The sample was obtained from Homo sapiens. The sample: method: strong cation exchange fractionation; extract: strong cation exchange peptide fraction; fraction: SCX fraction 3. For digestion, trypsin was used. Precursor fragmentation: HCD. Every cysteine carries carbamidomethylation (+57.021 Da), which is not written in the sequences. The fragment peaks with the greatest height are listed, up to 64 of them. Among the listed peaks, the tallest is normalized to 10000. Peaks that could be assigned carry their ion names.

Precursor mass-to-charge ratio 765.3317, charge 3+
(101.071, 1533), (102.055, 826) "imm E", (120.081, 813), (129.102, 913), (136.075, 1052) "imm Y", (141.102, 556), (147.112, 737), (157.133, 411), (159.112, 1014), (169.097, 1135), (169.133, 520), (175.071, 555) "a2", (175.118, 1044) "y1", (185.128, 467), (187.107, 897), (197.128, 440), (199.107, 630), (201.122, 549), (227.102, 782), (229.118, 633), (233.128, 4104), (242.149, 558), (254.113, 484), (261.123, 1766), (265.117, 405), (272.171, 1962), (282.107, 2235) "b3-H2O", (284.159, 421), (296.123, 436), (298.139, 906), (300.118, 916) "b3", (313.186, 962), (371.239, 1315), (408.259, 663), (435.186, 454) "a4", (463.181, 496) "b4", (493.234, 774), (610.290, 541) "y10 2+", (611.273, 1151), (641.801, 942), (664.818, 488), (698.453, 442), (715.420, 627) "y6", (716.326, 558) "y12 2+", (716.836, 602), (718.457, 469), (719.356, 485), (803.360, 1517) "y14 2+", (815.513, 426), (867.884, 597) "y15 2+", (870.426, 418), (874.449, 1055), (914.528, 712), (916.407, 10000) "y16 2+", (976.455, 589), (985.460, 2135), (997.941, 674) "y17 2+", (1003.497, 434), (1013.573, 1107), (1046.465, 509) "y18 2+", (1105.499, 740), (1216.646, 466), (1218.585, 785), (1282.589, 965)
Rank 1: DSPYPESSPDMEEDLSPSRR
Conf.: good
Close rivals: n/a
Theoretical neutral mass: 2292.9805 Da | Share of listed intensity explained: 35% | Cleavages seen: 9 of 19 | Protein match: Adhesion G protein-coupled receptor L2 (ADGRL2, O95490) | Position in protein: 1380-1399